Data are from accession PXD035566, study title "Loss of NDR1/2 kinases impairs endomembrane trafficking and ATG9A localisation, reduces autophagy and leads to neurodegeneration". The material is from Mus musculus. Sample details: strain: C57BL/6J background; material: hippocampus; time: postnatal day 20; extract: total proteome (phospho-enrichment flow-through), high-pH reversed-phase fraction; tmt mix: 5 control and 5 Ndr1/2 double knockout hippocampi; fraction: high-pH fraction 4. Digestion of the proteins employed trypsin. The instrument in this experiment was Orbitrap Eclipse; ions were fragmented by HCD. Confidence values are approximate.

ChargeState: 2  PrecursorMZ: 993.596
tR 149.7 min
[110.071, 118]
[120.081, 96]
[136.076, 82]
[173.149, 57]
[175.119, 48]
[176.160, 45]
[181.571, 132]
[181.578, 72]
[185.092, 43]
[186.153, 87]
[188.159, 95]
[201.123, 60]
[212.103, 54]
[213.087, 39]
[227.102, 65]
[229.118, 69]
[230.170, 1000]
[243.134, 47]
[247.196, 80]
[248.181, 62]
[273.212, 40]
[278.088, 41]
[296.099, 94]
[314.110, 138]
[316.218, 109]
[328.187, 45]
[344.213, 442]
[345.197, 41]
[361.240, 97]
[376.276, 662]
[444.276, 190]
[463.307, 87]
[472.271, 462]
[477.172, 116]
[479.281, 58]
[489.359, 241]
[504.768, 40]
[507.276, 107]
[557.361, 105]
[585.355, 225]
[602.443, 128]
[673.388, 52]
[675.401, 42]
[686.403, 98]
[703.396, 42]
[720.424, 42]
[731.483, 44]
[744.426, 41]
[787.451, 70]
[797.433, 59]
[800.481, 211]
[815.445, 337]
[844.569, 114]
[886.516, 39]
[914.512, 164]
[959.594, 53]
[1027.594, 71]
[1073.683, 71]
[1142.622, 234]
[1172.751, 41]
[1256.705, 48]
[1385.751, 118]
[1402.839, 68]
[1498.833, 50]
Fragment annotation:
- whole tag, 230.170
- y1, 376.276
- b2, 472.271
- b1, 344.213
- b5, 815.445
- y2, 489.359
- b8, 1142.622
- b3, 585.355
- a2, 444.276
- b6, 914.512
- y3, 602.443
- y5, 844.569
- a1, 316.218
- a3, 557.361
- b4, 686.403
- b7, 1027.594
- a5, 787.451
- internal-EV, 229.118
- internal-EV-CO, 201.123
- b5-H2O, 797.433
- y6, 959.594
- internal-LE, 243.134
- internal-VLD, 328.187
- y4, 731.483
- a6, 886.516
Interpretation: [+229.1629]-NQITEVLDLELIK[+229.1629] (near certain)
Modifications: a TMT 6/10/11-plex tag on the N-terminus and a TMT 6/10/11-plex tag on K13; Molecular formula: C84[13C]8H158N18[15N]2O27; Intensity explained: 64%; Backbone bonds with an ion: 12 of 12; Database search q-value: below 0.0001; Source protein: T-complex protein 11-like protein 1 (Tcp11l1, Q8BTG3); Organism: Mus musculus; Precursor neutral mass: 1985.177 Da; Residues the ladder does not order: none